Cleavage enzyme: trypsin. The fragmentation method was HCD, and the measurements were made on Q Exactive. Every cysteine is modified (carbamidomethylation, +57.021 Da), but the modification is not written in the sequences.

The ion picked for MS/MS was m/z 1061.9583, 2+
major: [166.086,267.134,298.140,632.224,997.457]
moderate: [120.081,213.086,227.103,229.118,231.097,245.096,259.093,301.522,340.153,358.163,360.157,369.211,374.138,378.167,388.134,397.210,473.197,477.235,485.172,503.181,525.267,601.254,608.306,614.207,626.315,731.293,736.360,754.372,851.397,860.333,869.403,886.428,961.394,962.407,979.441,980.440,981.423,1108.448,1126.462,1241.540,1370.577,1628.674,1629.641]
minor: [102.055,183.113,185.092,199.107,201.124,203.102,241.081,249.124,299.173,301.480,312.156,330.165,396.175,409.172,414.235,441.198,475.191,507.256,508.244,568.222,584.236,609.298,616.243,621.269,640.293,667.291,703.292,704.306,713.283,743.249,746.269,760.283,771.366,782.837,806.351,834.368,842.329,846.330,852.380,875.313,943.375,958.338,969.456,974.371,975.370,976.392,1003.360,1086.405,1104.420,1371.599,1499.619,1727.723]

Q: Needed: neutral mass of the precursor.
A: 2121.902 Da. Working: subtract the proton mass 1.00728 from the m/z, then multiply by 2.

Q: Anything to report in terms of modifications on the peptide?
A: Yes, record oxidation on M11.

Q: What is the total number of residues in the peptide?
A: It contains 18 residues.

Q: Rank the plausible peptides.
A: PEAVQTQDQPM(ox)EEEVETF
Posterior probability: 99%

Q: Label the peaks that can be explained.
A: {"imm. E": 102.055, "imm. F": 120.081, "y1": 166.086, "a2": 199.107, "int EV-CO": 201.124, "int ET-CO": 203.102, "int ET-H2O": 213.086, "b2": 227.103, "int EV": 229.118, "int ET": 231.097, "int EE-H2O": 241.081, "int PM(ox)": 245.096, "y2-H2O": 249.124, "int EE": 259.093, "y2": 267.134, "b3": 298.140, "int AVQ": 299.173, "int VET-H2O": 312.156, "int VET": 330.165, "int EEV-H2O": 340.153, "int EEV": 358.163, "a4": 369.211, "int PM(ox)E": 374.138, "y3-H2O": 378.167, "int EEE": 388.134, "y3": 396.175, "b4": 397.210, "int QTQD": 473.197, "y4-H2O": 477.235, "int PM(ox)EE": 503.181, "b5-H2O": 507.256, "b5-NH3": 508.244, "b5": 525.267, "b6-H2O": 608.306, "b6": 626.315, "int PM(ox)EEE": 632.224, "int PM(ox)EEEV": 731.293, "b7-H2O": 736.360, "b7": 754.372, "b8-H2O": 851.397, "b8-NH3": 852.380, "b8": 869.403, "b9-H2O": 979.441, "b9-NH3": 980.440, "b9": 997.457, "y9-H2O": 1108.448, "y9": 1126.462, "b11": 1241.540, "b13": 1499.619, "b14": 1628.674}

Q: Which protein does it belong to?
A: Heat shock protein HSP 90-alpha (HSP90AA1, P11501, Gallus gallus), residues 2 to 19 (shared; other genes: 3).